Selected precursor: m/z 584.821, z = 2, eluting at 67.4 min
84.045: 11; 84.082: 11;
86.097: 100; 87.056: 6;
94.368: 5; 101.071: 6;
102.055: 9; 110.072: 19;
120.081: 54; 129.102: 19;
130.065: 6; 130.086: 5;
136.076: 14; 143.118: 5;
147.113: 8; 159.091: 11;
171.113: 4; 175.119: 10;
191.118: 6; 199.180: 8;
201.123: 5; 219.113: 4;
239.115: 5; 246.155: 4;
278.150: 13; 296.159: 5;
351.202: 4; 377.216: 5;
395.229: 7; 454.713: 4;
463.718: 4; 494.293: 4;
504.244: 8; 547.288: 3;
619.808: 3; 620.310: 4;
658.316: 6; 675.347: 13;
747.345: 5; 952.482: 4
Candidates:
#1 TVPPVLNDWK (confidence 0.55)
#2 other (confidence 0.45)
Neutral mass: 1167.627 Da
Matched peaks: 147.113 [y1] | 675.347 [y5] | 201.123 [b2] | 395.229 [b4] | 494.293 [b5] | 129.102 [y1-H2O] | 130.086 [y1-NH3] | 658.316 [y5-NH3] | 377.216 [b4-H2O] | 84.082 [immonium K-NH3] | 86.097 [immonium L/I] | 87.056 [immonium N] | 159.091 [immonium W]

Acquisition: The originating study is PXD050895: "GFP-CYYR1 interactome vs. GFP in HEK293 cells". Taxonomy: Homo sapiens. Experimental condition: strain: HEK293; material: cell lysate; extract: GFP-Trap affinity pull-down. The digest was prepared with trypsin. Fragment spectra were generated by HCD and measured on Q Exactive HF-X.